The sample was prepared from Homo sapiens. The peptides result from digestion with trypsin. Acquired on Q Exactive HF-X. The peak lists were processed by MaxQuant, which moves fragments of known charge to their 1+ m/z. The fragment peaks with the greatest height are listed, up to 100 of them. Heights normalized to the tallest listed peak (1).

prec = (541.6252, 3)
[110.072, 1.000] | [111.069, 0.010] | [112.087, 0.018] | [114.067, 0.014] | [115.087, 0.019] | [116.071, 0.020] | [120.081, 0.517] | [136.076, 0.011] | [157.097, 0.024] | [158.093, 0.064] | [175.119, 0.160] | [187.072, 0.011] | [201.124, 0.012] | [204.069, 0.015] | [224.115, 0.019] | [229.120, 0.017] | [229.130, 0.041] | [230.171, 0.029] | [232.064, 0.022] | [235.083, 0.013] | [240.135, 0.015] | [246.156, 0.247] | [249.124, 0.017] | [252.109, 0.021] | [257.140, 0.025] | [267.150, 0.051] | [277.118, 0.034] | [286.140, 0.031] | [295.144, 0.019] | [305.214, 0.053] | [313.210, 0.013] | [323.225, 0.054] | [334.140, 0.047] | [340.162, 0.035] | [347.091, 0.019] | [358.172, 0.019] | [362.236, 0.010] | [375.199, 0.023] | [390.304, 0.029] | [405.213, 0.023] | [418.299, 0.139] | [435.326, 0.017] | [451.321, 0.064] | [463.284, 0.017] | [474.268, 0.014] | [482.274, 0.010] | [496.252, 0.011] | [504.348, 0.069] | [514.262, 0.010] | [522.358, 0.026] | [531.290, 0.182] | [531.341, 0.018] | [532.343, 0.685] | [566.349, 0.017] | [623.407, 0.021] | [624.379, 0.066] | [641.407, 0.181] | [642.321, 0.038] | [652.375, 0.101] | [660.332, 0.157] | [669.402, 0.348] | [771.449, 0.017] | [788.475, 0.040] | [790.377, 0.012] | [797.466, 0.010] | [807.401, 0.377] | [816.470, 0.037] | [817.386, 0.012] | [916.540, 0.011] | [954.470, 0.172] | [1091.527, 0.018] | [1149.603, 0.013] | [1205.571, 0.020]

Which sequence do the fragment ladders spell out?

The precursor appears at m/z 541.6252 with charge 3+; its neutral mass is 1621.854 Da.

y series from the C-terminal end, starting value H2O + H+ (19.018):
y1 175.119: +156.101 = R
y2 246.156: +71.037 = A
y3 375.199: +129.043 = E
y4 474.268: +99.069 = V
y5 531.290: +57.022 = G
y6 660.332: +129.042 = E
y7 807.401: +147.069 = F
y8 954.470: +147.069 = F
y9 1091.527: +137.057 = H
y10 1205.571: +114.044 = N
Last y -> MH+ (whole peptide): 417.29 = L/I with the terminal +304.21

b-ion ladder, read starting at the N-terminus, from a single proton (1.007):
b1 418.299: +417.292 = L/I with the terminal +304.21
b2 532.343: +114.044 = N
b3 669.402: +137.059 = H
b4 816.470: +147.068 = F
b ion 1149.603: +333.133 = tentatively F + W, or M(+15.99) + W, order unknown

This spectrum was matched to (tmtpro)-LNHFFEGVEAR, which has a computed mass of 1621.854 Da. These steps cannot tell L from I.

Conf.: 99%
Identified fragments:
- 110.07: immonium H
- 112.09: immonium R-NH3
- 120.08: immonium F
- 157.10: int GV
- 158.09: y1-NH3
- 175.12: y1
- 187.07: int EG
- 201.12: int VE-CO
- 224.12: int NH-CO
- 229.12: int VE
- 229.13: y2-NH3
- 246.16: y2
- 249.12: int FE-CO
- 252.11: int NH
- 257.14: y5-H2O++
- 267.15: int FF-CO
- 277.12: int FE
- 286.14: int EGV
- 295.14: int FF
- 305.21: cleaved tag
- 334.14: int FEG
- 358.17: y3-NH3
- 375.20: y3
- 390.30: a1
- 418.30: b1
- 474.27: y4
- 482.27: b5++
- 504.35: a2
- 514.26: y5-NH3
- 531.29: y5
- 532.34: b2
- 641.41: a3
- 642.32: y6-H2O
- 652.38: b3-NH3
- 660.33: y6
- 669.40: b3
- 788.48: a4
- 790.38: y7-NH3
- 807.40: y7
- 816.47: b4
- 954.47: y8
- 1091.53: y9
- 1149.60: b7
- 1205.57: y10